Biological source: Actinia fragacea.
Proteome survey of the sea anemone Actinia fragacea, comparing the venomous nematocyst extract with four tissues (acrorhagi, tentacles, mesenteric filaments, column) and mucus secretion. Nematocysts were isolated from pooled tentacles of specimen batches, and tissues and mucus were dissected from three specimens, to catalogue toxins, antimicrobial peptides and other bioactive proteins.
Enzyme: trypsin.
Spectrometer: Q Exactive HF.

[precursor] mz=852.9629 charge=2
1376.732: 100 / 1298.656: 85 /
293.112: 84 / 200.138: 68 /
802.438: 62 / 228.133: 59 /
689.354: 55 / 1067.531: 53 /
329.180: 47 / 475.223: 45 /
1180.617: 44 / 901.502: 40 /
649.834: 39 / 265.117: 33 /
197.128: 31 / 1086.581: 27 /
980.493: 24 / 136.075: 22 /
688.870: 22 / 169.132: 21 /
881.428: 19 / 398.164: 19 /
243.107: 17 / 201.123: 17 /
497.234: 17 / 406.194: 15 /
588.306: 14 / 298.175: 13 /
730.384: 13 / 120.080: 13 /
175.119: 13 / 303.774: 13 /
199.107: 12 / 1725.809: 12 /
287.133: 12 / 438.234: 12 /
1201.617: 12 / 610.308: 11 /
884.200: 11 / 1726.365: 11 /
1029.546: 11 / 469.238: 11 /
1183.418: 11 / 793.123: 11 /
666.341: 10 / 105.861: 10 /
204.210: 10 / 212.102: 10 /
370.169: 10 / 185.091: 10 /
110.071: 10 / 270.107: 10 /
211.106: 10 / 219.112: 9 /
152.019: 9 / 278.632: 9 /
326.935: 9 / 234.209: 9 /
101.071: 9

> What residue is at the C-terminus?
Lysine, symbol K.

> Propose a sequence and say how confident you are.
NITPVLSVNTVEGSFK (firm)

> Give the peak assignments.
imm F	120.080
a2	200.138
b2-17	211.106
b2	228.133
internal-TPV	298.175
b3	329.180
y4	438.234
y6	666.341
y13^2	688.870
y14-18^2	730.384
y8	881.428
y9	980.493
y10	1067.531
y11	1180.617
y13	1376.732